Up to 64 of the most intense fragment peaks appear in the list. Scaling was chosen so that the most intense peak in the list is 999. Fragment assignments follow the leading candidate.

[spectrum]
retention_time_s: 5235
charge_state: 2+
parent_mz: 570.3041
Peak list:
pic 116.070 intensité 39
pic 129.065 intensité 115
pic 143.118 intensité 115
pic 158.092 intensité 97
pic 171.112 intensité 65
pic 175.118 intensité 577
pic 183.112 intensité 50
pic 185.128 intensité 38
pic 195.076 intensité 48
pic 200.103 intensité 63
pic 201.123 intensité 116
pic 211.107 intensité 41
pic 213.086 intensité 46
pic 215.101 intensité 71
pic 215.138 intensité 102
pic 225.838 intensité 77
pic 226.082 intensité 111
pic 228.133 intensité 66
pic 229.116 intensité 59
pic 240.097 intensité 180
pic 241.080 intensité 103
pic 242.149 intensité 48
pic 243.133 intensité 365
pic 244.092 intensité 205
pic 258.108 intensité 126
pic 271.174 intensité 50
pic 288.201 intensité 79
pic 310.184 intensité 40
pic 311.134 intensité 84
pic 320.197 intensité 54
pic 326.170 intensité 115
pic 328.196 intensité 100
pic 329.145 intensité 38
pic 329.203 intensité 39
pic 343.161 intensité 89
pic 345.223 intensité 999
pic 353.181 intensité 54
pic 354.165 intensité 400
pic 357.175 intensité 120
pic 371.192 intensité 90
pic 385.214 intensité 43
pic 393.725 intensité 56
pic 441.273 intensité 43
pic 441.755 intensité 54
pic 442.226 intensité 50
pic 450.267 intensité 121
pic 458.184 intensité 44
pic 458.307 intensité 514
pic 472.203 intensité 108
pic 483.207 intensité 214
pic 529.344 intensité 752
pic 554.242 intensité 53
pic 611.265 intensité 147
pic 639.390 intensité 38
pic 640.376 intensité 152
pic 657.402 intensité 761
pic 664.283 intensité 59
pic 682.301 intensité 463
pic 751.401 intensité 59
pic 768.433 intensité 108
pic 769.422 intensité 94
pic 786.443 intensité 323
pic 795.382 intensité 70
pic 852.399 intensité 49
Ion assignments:
143.118  int(LG-CO)
158.092  y1-NH3
171.112  int(LG)
175.118  y1
185.128  int(AL)
200.103  int(QA)
213.086  a2
215.138  int(EL-CO)
240.097  int(EQ-H2O)
241.080  b2
242.149  int(ALG)
243.133  int(EL)
258.108  int(EQ)
271.174  y2-NH3
288.201  y2
311.134  int(EQA-H2O)
326.170  a3
328.196  y3-NH3
329.145  int(EQA)
329.203  y6++
345.223  y3
353.181  int(LEQ-H2O)
354.165  b3
371.192  int(LEQ)
385.214  y7-NH3++
393.725  y7++
441.755  y8-NH3++
442.226  int(LEQA)
450.267  y8++
458.307  y4
483.207  b4
529.344  y5
611.265  b5
640.376  y6-NH3
657.402  y6
682.301  b6
768.433  y7-H2O
769.422  y7-NH3
786.443  y7
795.382  b7
852.399  b8
Putative IDs:
1) (pyro)-QELEQALGIR [99%]
Molecular formula: C49H82N14O17
Monoisotopic mass: 1138.5982 Da
Bonds covered: 8 of 9
From protein: SWI/SNF-related matrix-associated actin-dependent regulator of chromatin subfamily D member 1 (SMARCD1, Q96GM5)
Order not shown by the fragments: Q1-E2

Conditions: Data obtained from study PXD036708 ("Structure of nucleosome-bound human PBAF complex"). Sample from Homo sapiens. The sample: strain: Expi293F; material: purified recombinant PBAF complex bound to acetylated nucleosome; treatment: DSS cross-linking with ADP-BeF3. Enzyme: trypsin. Spectra were recorded on Q Exactive using HCD fragmentation.